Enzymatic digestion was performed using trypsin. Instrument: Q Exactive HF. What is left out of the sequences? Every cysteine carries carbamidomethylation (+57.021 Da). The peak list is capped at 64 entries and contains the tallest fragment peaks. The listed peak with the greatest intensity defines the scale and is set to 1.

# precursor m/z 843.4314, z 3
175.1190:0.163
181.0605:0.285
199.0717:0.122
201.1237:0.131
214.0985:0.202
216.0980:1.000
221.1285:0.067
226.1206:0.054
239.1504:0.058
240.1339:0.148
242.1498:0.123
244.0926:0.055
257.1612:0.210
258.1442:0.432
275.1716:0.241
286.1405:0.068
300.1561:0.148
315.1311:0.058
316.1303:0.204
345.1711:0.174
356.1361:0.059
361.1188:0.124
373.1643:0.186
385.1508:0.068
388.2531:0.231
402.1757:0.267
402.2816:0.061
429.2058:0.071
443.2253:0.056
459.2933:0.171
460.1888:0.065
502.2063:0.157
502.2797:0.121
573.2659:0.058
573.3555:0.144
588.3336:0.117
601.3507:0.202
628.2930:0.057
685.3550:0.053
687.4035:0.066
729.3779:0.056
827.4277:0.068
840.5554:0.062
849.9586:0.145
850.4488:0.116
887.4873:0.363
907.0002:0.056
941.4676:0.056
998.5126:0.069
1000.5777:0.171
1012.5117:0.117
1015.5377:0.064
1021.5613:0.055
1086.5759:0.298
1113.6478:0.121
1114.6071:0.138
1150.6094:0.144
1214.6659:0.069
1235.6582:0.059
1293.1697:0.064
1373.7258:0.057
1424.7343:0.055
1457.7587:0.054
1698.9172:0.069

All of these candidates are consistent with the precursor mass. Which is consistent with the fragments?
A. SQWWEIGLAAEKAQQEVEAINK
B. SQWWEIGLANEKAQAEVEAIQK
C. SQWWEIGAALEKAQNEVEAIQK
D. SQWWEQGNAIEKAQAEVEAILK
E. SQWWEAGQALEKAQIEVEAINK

B; SQWWEIGLANEKAQAEVEAIQK.

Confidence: 99%
Peaks accounted for:
  275.1716 y(2)
  388.2531 y(3)
  459.2933 y(4)
  588.3336 y(5)
  687.4035 y(6)
  887.4873 y(8)
  1015.5377 y(9)
  1086.5759 y(10)
  1214.6659 y(11)
  1457.7587 y(13)
  729.3779 y(13)^2
  1698.9172 y(16)
  849.9586 y(16)^2
  216.0980 b(2)
  402.1757 b(3)
  257.1612 y(2)-H2O
  258.1442 y(2)-NH3
  998.5126 y(9)-NH3
  199.0717 b(2)-NH3
  385.1508 b(3)-NH3
  242.1498 internal-IQ
  244.0926 internal-NE
  300.1561 internal-EIG
  315.1311 internal-ANE
  316.1303 internal-WE
  345.1711 internal-WW-CO
  373.1643 internal-WW
  443.2253 internal-ANEK
  502.2063 internal-WWE